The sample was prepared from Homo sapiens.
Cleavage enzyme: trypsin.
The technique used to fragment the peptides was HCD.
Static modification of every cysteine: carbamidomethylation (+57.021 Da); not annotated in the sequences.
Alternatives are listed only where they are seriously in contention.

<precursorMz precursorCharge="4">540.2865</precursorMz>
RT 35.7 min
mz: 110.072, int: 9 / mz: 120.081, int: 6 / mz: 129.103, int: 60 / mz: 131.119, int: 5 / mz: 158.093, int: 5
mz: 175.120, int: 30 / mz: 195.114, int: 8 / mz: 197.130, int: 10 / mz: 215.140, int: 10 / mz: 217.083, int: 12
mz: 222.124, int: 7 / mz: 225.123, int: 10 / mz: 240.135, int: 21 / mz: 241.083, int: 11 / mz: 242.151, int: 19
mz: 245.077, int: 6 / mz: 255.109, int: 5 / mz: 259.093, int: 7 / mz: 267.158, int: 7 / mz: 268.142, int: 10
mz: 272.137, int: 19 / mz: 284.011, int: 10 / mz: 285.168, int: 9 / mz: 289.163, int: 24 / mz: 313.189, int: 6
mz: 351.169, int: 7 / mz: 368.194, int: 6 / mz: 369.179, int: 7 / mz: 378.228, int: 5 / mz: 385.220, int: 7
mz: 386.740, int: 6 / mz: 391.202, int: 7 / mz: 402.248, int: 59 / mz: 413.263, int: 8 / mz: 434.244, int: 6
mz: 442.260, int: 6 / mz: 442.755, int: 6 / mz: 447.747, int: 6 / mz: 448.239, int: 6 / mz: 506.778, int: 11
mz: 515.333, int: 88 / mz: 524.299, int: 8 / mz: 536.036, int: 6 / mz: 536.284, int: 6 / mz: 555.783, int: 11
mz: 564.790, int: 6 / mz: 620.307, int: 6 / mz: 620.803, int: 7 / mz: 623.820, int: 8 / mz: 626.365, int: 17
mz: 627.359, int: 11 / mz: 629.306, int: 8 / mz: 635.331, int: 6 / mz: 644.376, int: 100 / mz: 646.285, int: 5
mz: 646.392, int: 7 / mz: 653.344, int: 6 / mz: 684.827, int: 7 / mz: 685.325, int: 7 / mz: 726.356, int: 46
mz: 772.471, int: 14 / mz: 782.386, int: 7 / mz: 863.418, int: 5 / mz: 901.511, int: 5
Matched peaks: 175.120 (y1 +R); 289.163 (y2 +N); 402.248 (y3 +I); 515.333 (y4 +I); 644.376 (y5 +E); 772.471 (y6 +K); 386.740 (y6^2); 901.511 (y7 +E); 623.820 (y10^2 +TDE); 285.168 (b2 +QR); 413.263 (b3 +K); 564.790 (b9^2); 629.306 (b10^2 +E); 158.093 (y1-NH3); 272.137 (y2-NH3); 385.220 (y3-NH3); 626.365 (y5-H2O); 378.228 (y6-NH3^2); 442.260 (y7-H2O^2); 506.778 (y8-H2O^2); 267.158 (b2-H2O); 268.142 (b2-NH3); 524.299 (b4-NH3); 653.344 (b5-NH3); 782.386 (b6-NH3); 391.202 (b6-H2O^2); 447.747 (b7-H2O^2); 448.239 (b7-NH3^2); 555.783 (b9-H2O^2); 620.307 (b10-H2O^2); 620.803 (b10-NH3^2); 684.827 (b11-H2O^2); 685.325 (b11-NH3^2); 197.130 (internal LT-H2O); 215.140 (internal LT); 217.083 (internal TD); 241.083 (internal EE-H2O); 245.077 (internal DE); 259.093 (internal EE)
Assignment: QRKQEELTDEEKEIINR
Certainty: 99%
Mods: none; Formula: C89H152N28O34; Explained intensity: 67%; Backbone bonds with an ion: 11 of 16; Protein match: Rabphilin-3A (RPH3A, Q9Y2J0); Protein positions: 44-60; Species: Homo sapiens; Observed mass: 2157.117 Da; Order taken from the database: Q1-R2, Q4-L7, T8-D9